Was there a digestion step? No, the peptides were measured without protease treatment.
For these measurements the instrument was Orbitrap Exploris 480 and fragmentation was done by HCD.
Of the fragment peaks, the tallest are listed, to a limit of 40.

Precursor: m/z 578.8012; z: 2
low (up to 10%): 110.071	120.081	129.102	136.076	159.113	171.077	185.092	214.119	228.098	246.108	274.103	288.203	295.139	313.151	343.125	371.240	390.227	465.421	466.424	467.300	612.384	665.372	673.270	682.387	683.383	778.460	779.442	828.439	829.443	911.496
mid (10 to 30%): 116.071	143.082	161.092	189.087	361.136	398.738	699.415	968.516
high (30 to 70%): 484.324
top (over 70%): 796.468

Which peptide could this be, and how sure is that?
1. STGDPSQPVRL, probability 99%

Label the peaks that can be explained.
288.203	y2
484.324	y4
612.384	y5
699.415	y6
796.468	y7
398.738	y7(2+)
911.496	y8
968.516	y9
189.087	b2
246.108	b3
361.136	b4
467.300	y4-NH3
682.387	y6-NH3
778.460	y7-H2O
779.442	y7-NH3
390.227	y7-NH3(2+)
171.077	b2-H2O
228.098	b3-H2O
343.125	b4-H2O
161.092	a2
185.092	int(PS)
274.103	int(TGD)
295.139	int(PSQ-H2O)
313.151	int(PSQ)
665.372	int(PSQPVR)